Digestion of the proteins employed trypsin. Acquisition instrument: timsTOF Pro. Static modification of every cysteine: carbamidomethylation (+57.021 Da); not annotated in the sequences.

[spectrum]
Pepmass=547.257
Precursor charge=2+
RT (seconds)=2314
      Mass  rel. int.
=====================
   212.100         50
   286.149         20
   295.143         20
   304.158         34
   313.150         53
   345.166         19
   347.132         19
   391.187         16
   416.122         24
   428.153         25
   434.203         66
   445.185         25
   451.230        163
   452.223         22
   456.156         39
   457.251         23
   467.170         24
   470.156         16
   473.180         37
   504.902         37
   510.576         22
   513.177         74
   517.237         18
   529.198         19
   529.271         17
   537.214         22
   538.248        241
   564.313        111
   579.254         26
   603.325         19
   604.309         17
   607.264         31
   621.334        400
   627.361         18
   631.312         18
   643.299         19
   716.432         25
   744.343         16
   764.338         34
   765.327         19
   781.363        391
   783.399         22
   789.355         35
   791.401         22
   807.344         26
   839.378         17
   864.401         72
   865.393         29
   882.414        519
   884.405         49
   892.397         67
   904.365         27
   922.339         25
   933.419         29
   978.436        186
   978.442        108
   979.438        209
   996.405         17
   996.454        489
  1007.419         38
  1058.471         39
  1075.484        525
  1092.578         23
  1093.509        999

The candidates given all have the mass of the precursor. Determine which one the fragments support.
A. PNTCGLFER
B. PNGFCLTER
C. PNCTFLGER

A

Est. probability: 99%
Peak labels: 212.100 is b2 | 286.149 is y2-H2O | 295.143 is b3-H2O | 304.158 is y2 | 313.150 is b3 | 391.187 is y6^2 | 434.203 is y3-NH3 | 445.185 is a4 | 451.230 is y3 | 456.156 is b4-NH3 | 473.180 is b4 | 513.177 is b5-NH3 | 538.248 is parent-H2O^2 | 564.313 is y4 | 603.325 is y5-H2O | 604.309 is y5-NH3 | 621.334 is y5 | 764.338 is y6-NH3 | 781.363 is y6 | 864.401 is y7-H2O | 865.393 is y7-NH3 | 882.414 is y7 | 978.442 is y8-H2O | 979.438 is y8-NH3 | 996.454 is y8 | 1093.509 is parent